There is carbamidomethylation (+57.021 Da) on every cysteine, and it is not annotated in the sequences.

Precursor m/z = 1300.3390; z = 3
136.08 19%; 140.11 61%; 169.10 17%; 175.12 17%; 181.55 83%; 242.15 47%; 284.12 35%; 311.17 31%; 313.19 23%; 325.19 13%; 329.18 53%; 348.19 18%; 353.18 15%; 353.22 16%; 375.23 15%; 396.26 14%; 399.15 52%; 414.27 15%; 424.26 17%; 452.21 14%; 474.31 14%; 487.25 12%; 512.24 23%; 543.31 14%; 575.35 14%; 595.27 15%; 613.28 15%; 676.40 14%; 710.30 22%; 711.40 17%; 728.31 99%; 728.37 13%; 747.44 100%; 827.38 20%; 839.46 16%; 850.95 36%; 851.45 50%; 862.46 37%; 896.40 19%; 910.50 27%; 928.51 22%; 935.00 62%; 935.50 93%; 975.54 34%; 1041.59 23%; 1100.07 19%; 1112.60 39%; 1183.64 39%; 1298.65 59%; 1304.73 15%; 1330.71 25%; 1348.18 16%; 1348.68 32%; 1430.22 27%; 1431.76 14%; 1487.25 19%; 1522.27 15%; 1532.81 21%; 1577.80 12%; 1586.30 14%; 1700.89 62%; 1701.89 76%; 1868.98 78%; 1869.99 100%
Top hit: K(prop)GSITSVQAIYVPADDLTDPAPATTFAHLDATTVLSR
Confidence: high
Share of listed intensity explained: 74%
Bond coverage: 22 of 36
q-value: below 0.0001
Observed mass: 3897.995 Da
Marked peaks: y18 iso1 at 1869.99, y7 at 747.44, y18²⁺ iso1 at 935.50, y18 at 1868.98, y16 iso1 at 1701.89, y16 at 1700.89, y18²⁺ at 935.00, y25²⁺ at 1298.65, b3 at 329.18, int(PADD) at 399.15, y16²⁺ iso1 at 851.45, b2 at 242.15, y10 at 1112.60, y11 at 1183.64, y8 at 862.46, y16²⁺ at 850.95, int(PAD) at 284.12, y9 at 975.54, y26²⁺ iso1 at 1348.68, b3-H2O at 311.17, b9-H2O at 910.50, y12 at 1330.71, int(QAI) at 313.19, b10 at 1041.59, int(PADDL) at 512.24, b9 at 928.51, y14 at 1532.81, b21²⁺ at 1100.07, imm(Y) at 136.08, int(AIY) at 348.19, int(PA) at 169.10, y1 at 175.12, b4-H2O at 424.26, b7-H2O at 711.40, y26²⁺ at 1348.18, b8-H2O at 839.46, y3 at 375.23, int(PADDLT) at 613.28, y5 at 575.35, y6 at 676.40, y13 at 1431.76, b5 at 543.31, y4 at 474.31

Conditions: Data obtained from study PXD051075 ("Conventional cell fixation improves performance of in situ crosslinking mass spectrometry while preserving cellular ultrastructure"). The study covers Escherichia coli and Homo sapiens. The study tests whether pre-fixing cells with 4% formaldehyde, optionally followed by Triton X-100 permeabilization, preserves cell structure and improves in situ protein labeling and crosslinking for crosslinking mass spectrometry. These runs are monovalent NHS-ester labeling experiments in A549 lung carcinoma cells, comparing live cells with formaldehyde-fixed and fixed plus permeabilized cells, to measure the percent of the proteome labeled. Live, formaldehyde-fixed or fixed+permeabilized A549 cells labeled with 1 mM NHS ester for 30 min, Tris-quenched, formaldehyde reversed by boiling, SP3 cleanup, trypsin digest, C18 ZipTip; nanoLC C18 50 cm, Orbitrap Eclipse DDA stepped HCD. Conditions of this sample: strain: A549; material: cells; treatment: 4% formaldehyde fixation; dose: 1 mM labeling reagent; time: 30 min labeling; medium: Ham's F-12K with 10% FBS. Protease for the digest: trypsin. Data were collected with HCD fragmentation on Orbitrap Eclipse.